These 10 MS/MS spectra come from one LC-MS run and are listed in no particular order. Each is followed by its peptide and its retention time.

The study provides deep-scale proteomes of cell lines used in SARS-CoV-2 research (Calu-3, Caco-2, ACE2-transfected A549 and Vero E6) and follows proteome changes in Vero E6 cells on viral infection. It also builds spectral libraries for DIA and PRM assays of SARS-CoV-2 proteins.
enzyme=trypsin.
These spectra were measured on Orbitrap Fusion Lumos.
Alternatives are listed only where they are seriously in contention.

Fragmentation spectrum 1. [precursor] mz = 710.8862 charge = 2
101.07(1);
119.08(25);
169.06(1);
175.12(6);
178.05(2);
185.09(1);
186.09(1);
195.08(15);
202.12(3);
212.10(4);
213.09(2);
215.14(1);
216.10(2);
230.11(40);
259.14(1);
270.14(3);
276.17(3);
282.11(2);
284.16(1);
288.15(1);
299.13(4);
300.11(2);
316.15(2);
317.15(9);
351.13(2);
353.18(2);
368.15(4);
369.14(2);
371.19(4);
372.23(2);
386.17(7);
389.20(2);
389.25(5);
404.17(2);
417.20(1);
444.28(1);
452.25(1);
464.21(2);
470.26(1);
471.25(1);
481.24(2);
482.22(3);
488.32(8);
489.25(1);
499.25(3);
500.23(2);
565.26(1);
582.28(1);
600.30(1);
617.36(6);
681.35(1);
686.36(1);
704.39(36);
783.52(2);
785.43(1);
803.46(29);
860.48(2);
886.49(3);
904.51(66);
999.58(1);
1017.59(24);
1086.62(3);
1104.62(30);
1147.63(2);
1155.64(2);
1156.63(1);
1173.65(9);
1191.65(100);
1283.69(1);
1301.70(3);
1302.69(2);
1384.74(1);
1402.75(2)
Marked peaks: 175.12 = y_1 +R; 276.17 = y_2 +T; 389.25 = y_3 +L; 488.32 = y_4 +V; 617.36 = y_5 +E; 704.39 = y_6 +S; 803.46 = y_7 +V; 904.51 = y_8 +T; 1017.59 = y_9 +L; 1104.62 = y_10 +S; 1191.65 = y_11 +S; 230.11 = b_2 +TQ; 317.15 = b_3 +S; 404.17 = b_4 +S; 259.14 = y_2-NH3; 372.23 = y_3-NH3; 886.49 = y_8-H2O; 999.58 = y_9-H2O; 1086.62 = y_10-H2O; 1173.65 = y_11-H2O; 1301.70 = y_12-H2O; 1302.69 = y_12-NH3; 212.10 = b_2-H2O; 213.09 = b_2-NH3; 299.13 = b_3-H2O; 300.11 = b_3-NH3; 386.17 = b_4-H2O; 499.25 = b_5-H2O; 500.23 = b_5-NH3; 600.30 = b_6-H2O; 202.12 = a_2; 215.14 = internal LT; 216.10 = internal QS; 270.14 = internal SSL-H2O; 288.15 = internal SSL; 316.15 = internal VSE; 389.20 = internal SSLT; 417.20 = internal TVSE; 101.07 = Imm-Q
Leading candidate: TQSSLTVSEVLTR
Posterior probability: 99%
Alternative assignments: none in contention
RT: 10.4 min

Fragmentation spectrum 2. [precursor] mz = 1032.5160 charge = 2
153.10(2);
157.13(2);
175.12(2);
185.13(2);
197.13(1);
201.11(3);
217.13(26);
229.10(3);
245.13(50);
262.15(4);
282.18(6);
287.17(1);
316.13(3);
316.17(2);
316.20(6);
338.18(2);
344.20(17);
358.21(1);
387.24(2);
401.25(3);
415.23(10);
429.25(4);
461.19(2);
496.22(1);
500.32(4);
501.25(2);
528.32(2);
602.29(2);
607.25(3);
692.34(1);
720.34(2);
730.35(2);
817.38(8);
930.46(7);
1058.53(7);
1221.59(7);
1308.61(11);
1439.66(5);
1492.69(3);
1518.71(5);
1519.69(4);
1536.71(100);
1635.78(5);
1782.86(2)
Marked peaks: 175.12 = y_1 +R; 338.18 = y_2 +Y; 501.25 = y_3 +Y; 602.29 = y_4 +T; 730.35 = y_5 +Q; 817.38 = y_6 +S; 930.46 = y_7 +L; 1058.53 = y_8 +Q; 1221.59 = y_9 +Y; 1308.61 = y_10 +S; 1439.66 = y_11 +M; 720.34 = y_11^2+; 1536.71 = y_12 +P; 1635.78 = y_13 +V; 1782.86 = y_14 +F; 185.13 = b_2 +AL; 282.18 = b_3 +P; 429.25 = b_4 +F; 528.32 = b_5 +V; 1518.71 = y_12-H2O; 1519.69 = y_12-NH3; 157.13 = a_2; 401.25 = a_4; 500.32 = a_5; 197.13 = internal VP; 201.11 = internal PM-CO; 217.13 = internal PF-CO; 229.10 = internal PM; 245.13 = internal PF; 316.13 = internal PMS; 344.20 = internal PFV; 358.21 = internal LPF; 607.25 = internal PMSYQ
Leading candidate: ALPFVPMSYQLSQTYYR
Posterior probability: 99%
Alternative assignments: none in contention
RT: 15.3 min

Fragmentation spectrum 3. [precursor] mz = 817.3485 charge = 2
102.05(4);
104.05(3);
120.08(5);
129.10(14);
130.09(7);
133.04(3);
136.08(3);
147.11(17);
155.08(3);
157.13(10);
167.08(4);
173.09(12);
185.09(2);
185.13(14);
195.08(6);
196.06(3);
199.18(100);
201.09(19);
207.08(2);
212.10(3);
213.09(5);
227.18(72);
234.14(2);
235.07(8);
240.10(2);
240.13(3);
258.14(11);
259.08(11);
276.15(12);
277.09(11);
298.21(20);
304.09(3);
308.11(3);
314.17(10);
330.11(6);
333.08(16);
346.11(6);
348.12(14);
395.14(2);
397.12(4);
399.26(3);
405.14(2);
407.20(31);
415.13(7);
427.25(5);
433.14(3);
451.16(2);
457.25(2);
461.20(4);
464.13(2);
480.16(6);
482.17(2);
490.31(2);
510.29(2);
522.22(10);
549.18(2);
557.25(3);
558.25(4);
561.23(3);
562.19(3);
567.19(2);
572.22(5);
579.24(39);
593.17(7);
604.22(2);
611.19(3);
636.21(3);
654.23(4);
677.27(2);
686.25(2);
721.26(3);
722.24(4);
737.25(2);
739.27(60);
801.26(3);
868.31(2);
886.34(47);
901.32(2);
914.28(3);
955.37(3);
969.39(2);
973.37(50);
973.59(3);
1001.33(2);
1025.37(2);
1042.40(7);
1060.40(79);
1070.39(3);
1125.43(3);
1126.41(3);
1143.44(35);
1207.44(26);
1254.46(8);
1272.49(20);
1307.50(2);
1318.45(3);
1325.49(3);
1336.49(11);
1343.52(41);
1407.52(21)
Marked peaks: 147.11 = y_1 +K; 276.15 = y_2 +E; 407.20 = y_3 +M; 522.22 = y_4 +D; 579.24 = y_5 +G; 739.27 = y_6 +C[Carbamidomethyl]; 886.34 = y_7 +F; 973.37 = y_8 +S; 1060.40 = y_9 +S; 1207.44 = y_10 +M[Oxidation]; 604.22 = y_10^2+; 1336.49 = y_11 +E; 1407.52 = y_12 +A; 227.18 = b_2 +LL; 298.21 = b_3 +A; 427.25 = b_4 +E; 129.10 = y_1-H2O; 130.09 = y_1-NH3; 258.14 = y_2-H2O; 561.23 = y_5-H2O; 721.26 = y_6-H2O; 722.24 = y_6-NH3; 955.37 = y_8-H2O; 1042.40 = y_9-H2O; 1143.44 = y_10-CH4SO; 1272.49 = y_11-CH4SO; 1343.52 = y_12-CH4SO; 510.29 = b_5-CH4SO; 199.18 = a_2; 399.26 = a_4; 157.13 = internal LA-CO; 173.09 = internal AE-CO; 185.13 = internal LA; 201.09 = internal AE; 207.08 = internal M[Oxidation]S-CO; 235.07 = internal M[Oxidation]S; 259.08 = internal EM[Oxidation]-H2O; 277.09 = internal EM[Oxidation]; 304.09 = internal GDM; 308.11 = internal FC[Carbamidomethyl]; 314.17 = internal LAE; 330.11 = internal AEM[Oxidation]-H2O; 333.08 = internal C[Carbamidomethyl]GD; 348.12 = internal AEM[Oxidation]; 395.14 = internal SFC[Carbamidomethyl]; 433.14 = internal GDME; 461.20 = internal LAEM[Oxidation]; 480.16 = internal FC[Carbamidomethyl]GD; 482.17 = internal SSFC[Carbamidomethyl]; 102.05 = Imm-E; 104.05 = Imm-M; 120.08 = Imm-F; 133.04 = Imm-C(cam)
Leading candidate: LLAEM[Oxidation]SSFC[Carbamidomethyl]GDMEK
Posterior probability: 99%
Alternative assignments: none in contention
RT: 9.3 min

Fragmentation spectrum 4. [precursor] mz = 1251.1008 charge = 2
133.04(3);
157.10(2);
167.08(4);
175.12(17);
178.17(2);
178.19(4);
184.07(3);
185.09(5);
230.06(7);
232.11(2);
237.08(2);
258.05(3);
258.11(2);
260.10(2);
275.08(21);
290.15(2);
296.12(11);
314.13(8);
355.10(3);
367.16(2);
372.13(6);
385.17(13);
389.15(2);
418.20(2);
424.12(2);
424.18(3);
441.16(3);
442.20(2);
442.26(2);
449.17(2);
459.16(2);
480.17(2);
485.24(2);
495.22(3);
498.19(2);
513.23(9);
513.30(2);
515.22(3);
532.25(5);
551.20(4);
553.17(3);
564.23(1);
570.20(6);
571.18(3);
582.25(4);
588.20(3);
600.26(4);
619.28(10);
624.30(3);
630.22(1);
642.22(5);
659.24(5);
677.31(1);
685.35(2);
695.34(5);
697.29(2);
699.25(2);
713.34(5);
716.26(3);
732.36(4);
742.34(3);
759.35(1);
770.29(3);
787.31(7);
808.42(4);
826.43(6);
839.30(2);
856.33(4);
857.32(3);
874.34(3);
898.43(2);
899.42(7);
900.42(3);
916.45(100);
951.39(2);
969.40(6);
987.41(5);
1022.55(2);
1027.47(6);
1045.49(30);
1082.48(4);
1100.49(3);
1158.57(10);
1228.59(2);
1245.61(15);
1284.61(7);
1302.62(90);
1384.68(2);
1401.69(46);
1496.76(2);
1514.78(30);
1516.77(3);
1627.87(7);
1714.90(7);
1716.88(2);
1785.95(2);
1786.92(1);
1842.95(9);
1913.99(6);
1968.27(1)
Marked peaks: 175.12 = y_1 +R; 290.15 = y_2 +D; 418.20 = y_3 +Q; 532.25 = y_4 +N; 619.28 = y_5 +S; 732.36 = y_6 +L; 916.45 = y_8 +PS; 1045.49 = y_9 +E; 1158.57 = y_10 +I; 1245.61 = y_11 +S; 1302.62 = y_12 +G; 1401.69 = y_13 +V; 1514.78 = y_14 +L; 1627.87 = y_15 +L; 1714.90 = y_16 +S; 1785.95 = y_17 +A; 1842.95 = y_18 +G; 1913.99 = y_19 +A; 275.08 = b_2 +C[Carbamidomethyl]N; 372.13 = b_3 +P; 459.16 = b_4 +S; 588.20 = b_5 +E; 659.24 = b_6 +A; 716.26 = b_7 +G; 787.31 = b_8 +A; 874.34 = b_9 +S; 987.41 = b_10 +L; 1100.49 = b_11 +L; 515.22 = y_4-NH3; 898.43 = y_8-H2O; 899.42 = y_8-NH3; 1027.47 = y_9-H2O; 1228.59 = y_11-NH3; 1284.61 = y_12-H2O; 1384.68 = y_13-NH3; 1496.76 = y_14-H2O; 258.05 = b_2-NH3; 355.10 = b_3-NH3; 441.16 = b_4-H2O; 570.20 = b_5-H2O; 571.18 = b_5-NH3; 642.22 = b_6-NH3; 699.25 = b_7-NH3; 770.29 = b_8-NH3; 856.33 = b_9-H2O; 857.32 = b_9-NH3; 969.40 = b_10-H2O; 1082.48 = b_11-H2O; 133.04 = a_1; 157.10 = internal VG; 167.08 = internal PS-H2O; 185.09 = internal PS; 258.11 = internal EAG; 296.12 = internal PSE-H2O; 314.13 = internal PSE; 385.17 = internal PSEA; 513.23 = internal PSEAGA
Leading candidate: C[Carbamidomethyl]NPSEAGASLLVGSIEPSLSNQDR
Posterior probability: 99%
Alternative assignments: none in contention
RT: 14.0 min

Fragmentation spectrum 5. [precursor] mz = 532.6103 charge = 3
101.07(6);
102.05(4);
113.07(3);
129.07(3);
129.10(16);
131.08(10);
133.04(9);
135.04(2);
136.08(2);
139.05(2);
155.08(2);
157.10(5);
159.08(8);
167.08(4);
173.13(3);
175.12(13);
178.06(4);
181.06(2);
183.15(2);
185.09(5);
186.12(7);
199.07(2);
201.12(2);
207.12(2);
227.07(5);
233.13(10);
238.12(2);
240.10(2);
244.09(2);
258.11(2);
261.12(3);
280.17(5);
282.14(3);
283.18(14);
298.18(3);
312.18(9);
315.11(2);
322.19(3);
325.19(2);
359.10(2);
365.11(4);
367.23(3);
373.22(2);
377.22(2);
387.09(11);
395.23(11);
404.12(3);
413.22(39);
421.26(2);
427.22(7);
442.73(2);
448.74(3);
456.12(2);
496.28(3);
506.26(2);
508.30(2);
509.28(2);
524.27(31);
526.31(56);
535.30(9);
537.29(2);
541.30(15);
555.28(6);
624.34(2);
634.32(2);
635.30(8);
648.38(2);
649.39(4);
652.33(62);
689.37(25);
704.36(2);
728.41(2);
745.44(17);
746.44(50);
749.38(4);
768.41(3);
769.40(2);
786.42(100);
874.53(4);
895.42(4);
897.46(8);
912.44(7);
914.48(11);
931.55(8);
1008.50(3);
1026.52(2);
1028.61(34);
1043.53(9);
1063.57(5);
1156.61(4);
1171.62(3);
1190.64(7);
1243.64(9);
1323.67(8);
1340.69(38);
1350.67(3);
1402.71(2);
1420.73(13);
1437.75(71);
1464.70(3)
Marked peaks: 175.12 = y_1 +R; 312.18 = y_2 +H; 413.22 = y_3 +T; 207.12 = y_3^2+; 526.31 = y_4 +L; 689.37 = y_5 +Y; 786.42 = y_6 +P; 914.48 = y_7 +Q; 1043.53 = y_8 +E; 1156.61 = y_9 +L; 1243.64 = y_10 +S; 1340.69 = y_11 +P; 1437.75 = y_12 +P; 159.08 = b_2 +AS; 508.30 = y_4-H2O; 509.28 = y_4-NH3; 768.41 = y_6-H2O; 769.40 = y_6-NH3; 897.46 = y_7-NH3; 448.74 = y_7-H2O^2+; 1323.67 = y_11-NH3; 1420.73 = y_12-NH3; 238.12 = b_3-H2O; 131.08 = a_2; 157.10 = internal SP-CO; 167.08 = internal SP-H2O; 173.13 = internal SL-CO; 185.09 = internal SP; 201.12 = internal SL; 233.13 = internal PY-CO; 240.10 = internal EQ-H2O; 258.11 = internal EQ; 261.12 = internal PY; 280.17 = internal PSL-H2O; 282.14 = internal SPP; 298.18 = internal PSL; 395.23 = internal PPSL; 427.22 = internal PSLE; 524.27 = internal PPSLE; 555.28 = internal PSLEQ; 652.33 = internal PPSLEQ; 101.07 = Imm-Q; 102.05 = Imm-E; 136.08 = Imm-Y
Leading candidate: ASPPSLEQPYLTHR
Posterior probability: 99%
Alternative assignments: none in contention
RT: 8.0 min

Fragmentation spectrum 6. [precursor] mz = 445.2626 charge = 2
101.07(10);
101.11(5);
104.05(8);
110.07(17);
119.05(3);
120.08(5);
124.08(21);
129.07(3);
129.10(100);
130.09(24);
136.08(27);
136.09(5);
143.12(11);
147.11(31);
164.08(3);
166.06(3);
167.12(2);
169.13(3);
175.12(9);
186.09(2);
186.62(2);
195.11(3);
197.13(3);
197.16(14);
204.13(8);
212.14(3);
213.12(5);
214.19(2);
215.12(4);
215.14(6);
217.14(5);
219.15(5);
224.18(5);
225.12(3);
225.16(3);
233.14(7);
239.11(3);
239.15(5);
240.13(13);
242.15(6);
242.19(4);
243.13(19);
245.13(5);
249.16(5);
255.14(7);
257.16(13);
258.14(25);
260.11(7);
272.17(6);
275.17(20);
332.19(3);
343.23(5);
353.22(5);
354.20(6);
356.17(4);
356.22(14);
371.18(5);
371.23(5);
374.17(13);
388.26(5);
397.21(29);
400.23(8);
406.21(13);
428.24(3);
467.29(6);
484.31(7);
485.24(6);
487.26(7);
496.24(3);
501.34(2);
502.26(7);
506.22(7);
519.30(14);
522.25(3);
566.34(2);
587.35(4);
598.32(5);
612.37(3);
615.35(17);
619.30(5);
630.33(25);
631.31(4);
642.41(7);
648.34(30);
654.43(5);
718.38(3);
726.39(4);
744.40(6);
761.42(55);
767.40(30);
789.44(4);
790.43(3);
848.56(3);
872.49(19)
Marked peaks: 147.11 = y_1 +K; 275.17 = y_2 +Q; 406.21 = y_3 +M; 519.30 = y_4 +L; 648.34 = y_5 +E; 761.42 = y_6 +L; 242.19 = b_2 +KL; 371.23 = b_3 +E; 484.31 = b_4 +L; 615.35 = b_5 +M; 129.10 = y_1-H2O; 130.09 = y_1-NH3; 257.16 = y_2-H2O; 258.14 = y_2-NH3; 502.26 = y_4-NH3; 630.33 = y_5-H2O; 631.31 = y_5-NH3; 744.40 = y_6-NH3; 224.18 = b_2-H2O; 225.16 = b_2-NH3; 353.22 = b_3-H2O; 354.20 = b_3-NH3; 467.29 = b_4-NH3; 598.32 = b_5-NH3; 726.39 = b_6-NH3; 101.11 = a_1; 214.19 = a_2; 343.23 = a_3; 356.22 = internal LEL; 374.17 = internal ELM; 487.26 = internal LELM; 101.07 = Imm-Q; 104.05 = Imm-M
Leading candidate: KLELMQK
Posterior probability: 99%
Alternative assignments: none in contention
RT: 5.4 min

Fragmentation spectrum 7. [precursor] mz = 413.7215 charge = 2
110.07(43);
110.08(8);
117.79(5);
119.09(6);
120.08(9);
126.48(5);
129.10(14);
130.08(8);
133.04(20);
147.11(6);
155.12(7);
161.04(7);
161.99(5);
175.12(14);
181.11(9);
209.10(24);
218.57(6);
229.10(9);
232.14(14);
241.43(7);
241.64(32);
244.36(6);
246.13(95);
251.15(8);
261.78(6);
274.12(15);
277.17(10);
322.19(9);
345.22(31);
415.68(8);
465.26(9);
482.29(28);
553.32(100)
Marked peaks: 175.12 = y_1 +R; 232.14 = y_2 +G; 345.22 = y_3 +L; 482.29 = y_4 +H; 241.64 = y_4^2+; 553.32 = y_5 +A; 277.17 = y_5^2+; 274.12 = b_2 +C[Carbamidomethyl]L; 465.26 = y_4-NH3; 133.04 = a_1; 246.13 = a_2; 181.11 = internal AH-CO; 209.10 = internal AH; 251.15 = internal HL; 322.19 = internal LAH; 110.07 = Imm-H
Leading candidate: C[Carbamidomethyl]LAHLGR
Posterior probability: 99%
Alternative assignments: none in contention
RT: 4.5 min

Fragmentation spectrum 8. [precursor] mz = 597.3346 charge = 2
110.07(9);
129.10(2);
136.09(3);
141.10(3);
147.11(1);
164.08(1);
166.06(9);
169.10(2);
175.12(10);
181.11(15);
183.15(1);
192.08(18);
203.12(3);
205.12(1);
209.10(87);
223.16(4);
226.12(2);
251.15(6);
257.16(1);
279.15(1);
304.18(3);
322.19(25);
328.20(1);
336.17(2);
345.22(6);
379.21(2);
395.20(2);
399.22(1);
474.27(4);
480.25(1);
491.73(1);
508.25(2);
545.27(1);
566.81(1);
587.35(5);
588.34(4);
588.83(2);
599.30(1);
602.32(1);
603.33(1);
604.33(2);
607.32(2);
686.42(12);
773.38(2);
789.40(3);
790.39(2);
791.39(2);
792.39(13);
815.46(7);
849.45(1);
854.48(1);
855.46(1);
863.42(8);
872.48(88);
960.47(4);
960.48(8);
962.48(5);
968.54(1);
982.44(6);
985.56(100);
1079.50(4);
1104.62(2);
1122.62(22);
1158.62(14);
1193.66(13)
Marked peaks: 175.12 = y_1 +R; 345.22 = y_3 +AV; 474.27 = y_4 +E; 587.35 = y_5 +L; 686.42 = y_6 +V; 815.46 = y_7 +E; 872.48 = y_8 +G; 985.56 = y_9 +L; 1122.62 = y_10 +H; 209.10 = b_2 +AH; 322.19 = b_3 +L; 379.21 = b_4 +G; 508.25 = b_5 +E; 607.32 = b_6 +V; 849.45 = b_8 +LE; 257.16 = y_2-NH3; 328.20 = y_3-NH3; 854.48 = y_8-H2O; 855.46 = y_8-NH3; 968.54 = y_9-NH3; 1104.62 = y_10-H2O; 304.18 = b_3-H2O; 181.11 = a_2; 1193.66 = p; 223.16 = internal HL-CO; 251.15 = internal HL; 399.22 = internal LGEV; 110.07 = Imm-H
Leading candidate: AHLGEVLEAVR
Posterior probability: 99%
Alternative assignments: none in contention
RT: 8.7 min

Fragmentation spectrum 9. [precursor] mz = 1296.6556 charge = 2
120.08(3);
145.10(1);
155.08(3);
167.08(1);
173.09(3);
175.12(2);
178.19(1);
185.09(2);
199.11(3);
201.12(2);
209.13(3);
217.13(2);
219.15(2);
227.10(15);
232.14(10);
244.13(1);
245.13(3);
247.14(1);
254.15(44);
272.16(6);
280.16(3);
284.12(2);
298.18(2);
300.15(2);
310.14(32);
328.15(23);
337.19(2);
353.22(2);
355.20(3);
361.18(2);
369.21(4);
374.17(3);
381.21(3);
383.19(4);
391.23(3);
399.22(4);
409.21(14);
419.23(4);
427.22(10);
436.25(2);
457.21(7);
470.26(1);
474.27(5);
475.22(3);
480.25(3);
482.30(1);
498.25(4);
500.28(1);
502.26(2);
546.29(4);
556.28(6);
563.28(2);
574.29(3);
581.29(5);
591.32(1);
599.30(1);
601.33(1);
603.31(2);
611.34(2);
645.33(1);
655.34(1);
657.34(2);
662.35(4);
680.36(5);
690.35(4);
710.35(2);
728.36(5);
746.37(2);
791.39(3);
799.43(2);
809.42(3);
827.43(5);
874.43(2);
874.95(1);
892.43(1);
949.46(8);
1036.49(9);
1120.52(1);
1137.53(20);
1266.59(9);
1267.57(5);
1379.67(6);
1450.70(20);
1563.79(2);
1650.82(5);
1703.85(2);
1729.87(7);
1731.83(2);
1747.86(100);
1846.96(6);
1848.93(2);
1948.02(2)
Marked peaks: 175.12 = y_1 +R; 232.14 = y_2 +G; 361.18 = y_3 +E; 474.27 = y_4 +L; 603.31 = y_5 +E; 690.35 = y_6 +S; 791.39 = y_7 +T; 892.43 = y_8 +T; 949.46 = y_9 +G; 1036.49 = y_10 +S; 1137.53 = y_11 +T; 1266.59 = y_12 +E; 1379.67 = y_13 +L; 1450.70 = y_14 +A; 1563.79 = y_15 +L; 1650.82 = y_16 +S; 1747.86 = y_17 +P; 874.43 = y_17^2+; 1846.96 = y_18 +V; 1948.02 = y_19 +T; 173.09 = b_2 +AT; 272.16 = b_3 +V; 419.23 = b_4 +F; 645.33 = b_6 +PE; 746.37 = b_7 +T; 1120.52 = y_11-NH3; 1729.87 = y_17-H2O; 155.08 = b_2-H2O; 254.15 = b_3-H2O; 728.36 = b_7-H2O; 827.43 = b_8-H2O; 145.10 = a_2; 391.23 = a_4; 167.08 = internal PS-H2O; 185.09 = internal PS; 199.11 = internal PE-CO; 201.12 = internal TV; 217.13 = internal FP-CO; 219.15 = internal VF-CO; 227.10 = internal PE; 245.13 = internal FP; 247.14 = internal VF; 280.16 = internal TVP-H2O; 298.18 = internal TVP; 310.14 = internal PET-H2O; 328.15 = internal PET; 369.21 = internal PSLA; 374.17 = internal FPE; 427.22 = internal PETV; 475.22 = internal FPET; 482.30 = internal PSLAL; 611.34 = internal PSLALE; 120.08 = Imm-F
Leading candidate: ATVFPETVPSLALETSGTTSELEGR
Posterior probability: 99%
Alternative assignments: none in contention
RT: 15.1 min

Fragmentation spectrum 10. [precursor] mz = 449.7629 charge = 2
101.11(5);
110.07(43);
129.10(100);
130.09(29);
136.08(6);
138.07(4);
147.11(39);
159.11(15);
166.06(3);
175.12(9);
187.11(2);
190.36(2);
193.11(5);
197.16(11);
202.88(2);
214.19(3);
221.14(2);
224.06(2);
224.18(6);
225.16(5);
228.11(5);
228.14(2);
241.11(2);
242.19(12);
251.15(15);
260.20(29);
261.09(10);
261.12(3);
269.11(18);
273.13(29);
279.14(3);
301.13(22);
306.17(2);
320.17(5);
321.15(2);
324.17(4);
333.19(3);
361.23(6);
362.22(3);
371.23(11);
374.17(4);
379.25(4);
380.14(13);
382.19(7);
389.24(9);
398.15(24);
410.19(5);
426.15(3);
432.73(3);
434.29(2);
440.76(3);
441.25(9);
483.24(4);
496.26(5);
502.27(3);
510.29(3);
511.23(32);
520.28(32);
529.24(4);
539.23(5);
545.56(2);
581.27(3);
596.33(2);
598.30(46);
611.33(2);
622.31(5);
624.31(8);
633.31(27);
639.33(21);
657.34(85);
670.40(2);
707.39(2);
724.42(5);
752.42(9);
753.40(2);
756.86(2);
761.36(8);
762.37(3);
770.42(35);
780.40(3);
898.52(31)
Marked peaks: 147.11 = y_1 +K; 260.20 = y_2 +L; 389.24 = y_3 +E; 520.28 = y_4 +M; 657.34 = y_5 +H; 770.42 = y_6 +L; 242.19 = b_2 +KL; 379.25 = b_3 +H; 510.29 = b_4 +M; 639.33 = b_5 +E; 320.17 = b_5^2+; 752.42 = b_6 +L; 129.10 = y_1-H2O; 130.09 = y_1-NH3; 371.23 = y_3-H2O; 502.27 = y_4-H2O; 224.18 = b_2-H2O; 225.16 = b_2-NH3; 361.23 = b_3-H2O; 362.22 = b_3-NH3; 101.11 = a_1; 214.19 = a_2; 611.33 = a_5; 724.42 = a_6; 440.76 = p-H2O^2+; 441.25 = p-NH3^2+; 898.52 = p; 241.11 = internal HM-CO; 251.15 = internal LH; 261.09 = internal ME; 269.11 = internal HM; 374.17 = internal MEL; 380.14 = internal HME-H2O; 382.19 = internal LHM; 398.15 = internal HME; 511.23 = internal LHME; 110.07 = Imm-H
Leading candidate: KLHMELK
Posterior probability: 99%
Alternative assignments: none in contention
RT: 4.4 min